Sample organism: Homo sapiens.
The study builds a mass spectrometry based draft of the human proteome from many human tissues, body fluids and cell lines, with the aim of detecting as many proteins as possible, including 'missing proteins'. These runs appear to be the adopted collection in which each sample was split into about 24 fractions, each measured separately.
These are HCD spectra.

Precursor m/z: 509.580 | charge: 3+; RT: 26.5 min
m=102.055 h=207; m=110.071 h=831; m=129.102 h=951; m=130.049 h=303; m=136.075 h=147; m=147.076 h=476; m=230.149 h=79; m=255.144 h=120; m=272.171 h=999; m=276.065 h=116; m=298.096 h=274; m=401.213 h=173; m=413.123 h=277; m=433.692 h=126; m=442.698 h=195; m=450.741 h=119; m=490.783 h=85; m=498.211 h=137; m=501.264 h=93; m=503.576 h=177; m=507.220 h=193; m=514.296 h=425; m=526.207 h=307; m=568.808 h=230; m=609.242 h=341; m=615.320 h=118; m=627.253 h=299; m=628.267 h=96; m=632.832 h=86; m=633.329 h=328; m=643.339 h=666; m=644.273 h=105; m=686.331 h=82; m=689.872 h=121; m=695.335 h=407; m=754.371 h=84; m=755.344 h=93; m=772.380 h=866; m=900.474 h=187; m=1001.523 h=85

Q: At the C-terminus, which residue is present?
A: Residue: arginine (R).

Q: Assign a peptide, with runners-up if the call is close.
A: HC[Carbamidomethyl]DLTKEELEPR
Certainty: 0.99

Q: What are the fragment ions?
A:
272.17: y2
401.21: y3
514.30: y4
643.34: y5
772.38: y6
900.47: y7
450.74: y7^2
1001.52: y8
501.26: y8^2
615.32: y10^2
695.34: y11^2
298.10: b2
413.12: b3
526.21: b4
627.25: b5
755.34: b6
442.70: b7^2
507.22: b8^2
255.14: y2-NH3
754.37: y6-H2O
686.33: y11-H2O^2
609.24: b5-H2O
433.69: b7-H2O^2
498.21: b8-H2O^2
503.58: precursor-H2O^3
230.15: int. TK
276.07: int. C[Carbamidomethyl]D
102.06: immonium E
110.07: immonium H